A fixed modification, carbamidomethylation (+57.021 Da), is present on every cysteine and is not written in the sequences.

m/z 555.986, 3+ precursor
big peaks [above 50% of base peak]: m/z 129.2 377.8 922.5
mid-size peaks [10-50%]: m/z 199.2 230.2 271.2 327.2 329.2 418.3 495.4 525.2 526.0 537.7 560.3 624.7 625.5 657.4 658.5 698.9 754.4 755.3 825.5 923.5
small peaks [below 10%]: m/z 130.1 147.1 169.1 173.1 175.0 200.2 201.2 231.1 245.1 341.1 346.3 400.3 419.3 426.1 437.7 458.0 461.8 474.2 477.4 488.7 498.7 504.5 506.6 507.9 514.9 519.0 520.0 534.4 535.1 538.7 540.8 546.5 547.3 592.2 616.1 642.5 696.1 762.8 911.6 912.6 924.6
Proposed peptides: {"AAKFPTKPAPPSQAVR": "near certain, 99%"}
Modifications: none; Elemental formula: C76H124N22O20; Matched intensity: 54%; Bonds covered: 10 of 15; Taxon: Arabidopsis thaliana; Measured neutral mass: 1664.936 Da; Residues whose order the peaks leave open: A1-K3, P5-T6, S12-Q13, A14-V15
Annotated peaks:
* 173.1 = y(3)^2+
* 175.0 = y(1)
* 271.2 = b(3)
* 327.2 = y(3)-18
* 329.2 = y(6)^2+
* 377.8 = y(7)^2+
* 400.3 = b(4)-18
* 418.3 = b(4)
* 419.3 = b(4) iso1
* 461.8 = y(9)^2+
* 526.0 = y(10)^2+
* 560.3 = y(5)
* 624.7 = y(12)^2+
* 657.4 = y(6)
* 658.5 = y(6) iso1
* 698.9 = y(13)^2+
* 754.4 = y(7)
* 755.3 = y(7) iso1
* 825.5 = y(8)
* 922.5 = y(9)
* 923.5 = y(9) iso1

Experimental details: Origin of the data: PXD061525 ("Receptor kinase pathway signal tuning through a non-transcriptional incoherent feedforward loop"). The sample was sourced from Arabidopsis thaliana. Sample details: treatment: CLE45 peptide; material: seedlings; dose: 20 nM; time: 2 h treatment; extract: anti-GFP immunoprecipitate, MAKR5 gel band 60-100 kDa. Peptides were produced with trypsin as the protease. Acquisition was done on Orbitrap Fusion. Fragment m/z values are accurate only to about 0.5.